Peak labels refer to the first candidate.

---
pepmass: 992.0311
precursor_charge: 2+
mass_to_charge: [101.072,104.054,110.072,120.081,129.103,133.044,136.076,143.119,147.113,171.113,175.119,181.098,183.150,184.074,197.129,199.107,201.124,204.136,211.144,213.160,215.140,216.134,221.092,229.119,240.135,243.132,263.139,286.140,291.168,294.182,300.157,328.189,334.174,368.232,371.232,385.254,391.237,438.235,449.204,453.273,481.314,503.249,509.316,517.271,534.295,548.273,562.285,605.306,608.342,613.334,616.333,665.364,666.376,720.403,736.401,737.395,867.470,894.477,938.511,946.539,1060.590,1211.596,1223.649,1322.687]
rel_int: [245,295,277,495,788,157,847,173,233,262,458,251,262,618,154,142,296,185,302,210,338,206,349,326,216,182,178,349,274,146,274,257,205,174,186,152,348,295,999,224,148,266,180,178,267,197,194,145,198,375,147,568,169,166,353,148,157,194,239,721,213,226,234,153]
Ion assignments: 147.113: y1 | 204.136: y2 | 291.168: y3 | 438.235: y4 | 608.342: y6 | 665.364: y7 | 736.401: y8 | 946.539: y10 | 1060.590: y11 | 1223.649: y12 | 221.092: b2 | 334.174: b3 | 449.204: b4 | 562.285: b5 | 129.103: y1-H2O | 534.295: y5-NH3 | 286.140: int GLD | 328.189: int DIV | 120.081: immonium F | 136.076: immonium Y
Peptide: YGLDIVVYNPLAGGLFSGK, high, 99%
Calculated mass: 1982.0513 Da
Matched intensity: 44%
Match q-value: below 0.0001
Protein: Aflatoxin B1 aldehyde reductase member 2 (NCU07240, V5ILS1)
Position in protein: 194-212
Protein's organism: Neurospora crassa
Order taken from the database: Y1-G2, P10-L11, G14-L15

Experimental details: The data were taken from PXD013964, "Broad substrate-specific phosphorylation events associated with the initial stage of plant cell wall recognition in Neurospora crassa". Sample species: Neurospora crassa. Enzyme used for proteolysis: trypsin. Mass spectrometer used: Q Exactive.